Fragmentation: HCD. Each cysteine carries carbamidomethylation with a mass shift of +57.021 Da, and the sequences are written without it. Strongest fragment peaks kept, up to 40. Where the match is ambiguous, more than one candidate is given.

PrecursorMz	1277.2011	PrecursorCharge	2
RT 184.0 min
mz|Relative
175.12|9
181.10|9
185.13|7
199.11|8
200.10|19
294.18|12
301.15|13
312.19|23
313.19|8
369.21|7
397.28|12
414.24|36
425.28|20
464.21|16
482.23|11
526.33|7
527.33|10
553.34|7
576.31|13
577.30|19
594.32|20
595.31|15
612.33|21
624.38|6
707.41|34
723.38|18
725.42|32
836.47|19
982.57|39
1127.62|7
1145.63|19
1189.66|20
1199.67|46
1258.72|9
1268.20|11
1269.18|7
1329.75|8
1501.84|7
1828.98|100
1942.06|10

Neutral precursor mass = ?
2552.388 Da, where the mass equals 2 times (m/z − 1.00728).

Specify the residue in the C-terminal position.
Arginine (R).

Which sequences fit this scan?
QATPTLIPTETAALYPSSALLPAAR (confident, 99%)

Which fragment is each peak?
- 175.12: y1+
- 181.10: internal TP-H2O
- 185.13: internal AL
- 199.11: internal TP
- 200.10: b2+
- 294.18: internal PTL-H2O
- 301.15: b3+
- 312.19: internal PTL
- 414.24: y4+
- 425.28: internal PTLI
- 527.33: y5+
- 594.32: b6-H2O+
- 595.31: b6-NH3+
- 612.33: b6+
- 707.41: b7-H2O+
- 725.42: b7+
- 982.57: y10+
- 1127.62: y11-H2O+
- 1145.63: y11+
- 1258.72: y12+
- 1268.20: precursor-H2O++
- 1329.75: y13+
- 1501.84: y15+
- 1828.98: y18+
- 1942.06: y19+

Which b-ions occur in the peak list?
b2, b3, b6 and b7.

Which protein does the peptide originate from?
Epithelial splicing regulatory protein 2 (ESRP2, Q9H6T0), residues 591 to 615.